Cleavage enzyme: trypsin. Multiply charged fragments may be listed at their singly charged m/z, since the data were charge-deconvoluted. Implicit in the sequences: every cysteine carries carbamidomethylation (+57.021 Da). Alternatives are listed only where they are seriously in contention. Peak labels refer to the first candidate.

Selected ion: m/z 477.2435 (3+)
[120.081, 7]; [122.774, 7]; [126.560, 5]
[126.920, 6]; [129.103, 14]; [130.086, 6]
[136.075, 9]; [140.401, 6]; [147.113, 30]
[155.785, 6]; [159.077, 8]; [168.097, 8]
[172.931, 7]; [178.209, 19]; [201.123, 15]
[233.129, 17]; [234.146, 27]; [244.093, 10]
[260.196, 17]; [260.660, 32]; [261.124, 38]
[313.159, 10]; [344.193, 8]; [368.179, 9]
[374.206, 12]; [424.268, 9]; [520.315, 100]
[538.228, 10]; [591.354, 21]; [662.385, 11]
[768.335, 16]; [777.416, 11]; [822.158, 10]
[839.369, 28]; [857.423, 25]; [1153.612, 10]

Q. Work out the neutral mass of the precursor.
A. 1428.709 Da, where the mass equals 3 times (m/z − 1.00728).

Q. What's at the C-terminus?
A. It is lysine (K).

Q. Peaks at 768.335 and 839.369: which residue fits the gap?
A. gap=71.034; residue=alanine (A); residue mass=71.037

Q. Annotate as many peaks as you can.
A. y1 +K (147.113), y2 +I (260.196), y4 +PY (520.315), y4++ (260.660), y5 +A (591.354), y6 +A (662.385), y7 +D (777.416), b3 +VMH (368.179), b7 (768.335), b8 +A (839.369), y1-H2O (129.103), y1-NH3 (130.086), int. PY-CO (233.129), int. PY (261.124), int. PYI (374.206), Y immonium (136.075)

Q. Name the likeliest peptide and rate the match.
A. VMHDGLDAAPYIK
Chance of being right: 99%

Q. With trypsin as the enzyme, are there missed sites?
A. No site was missed.

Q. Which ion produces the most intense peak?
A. m/z 520.315 is y4: the last 4 residues (PYIK), charge 1+.

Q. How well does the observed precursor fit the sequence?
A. With a calculated m/z of 477.2430, the error comes to +1.1 ppm.

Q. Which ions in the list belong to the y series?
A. y1, y2, y4, y5, y6 and y7.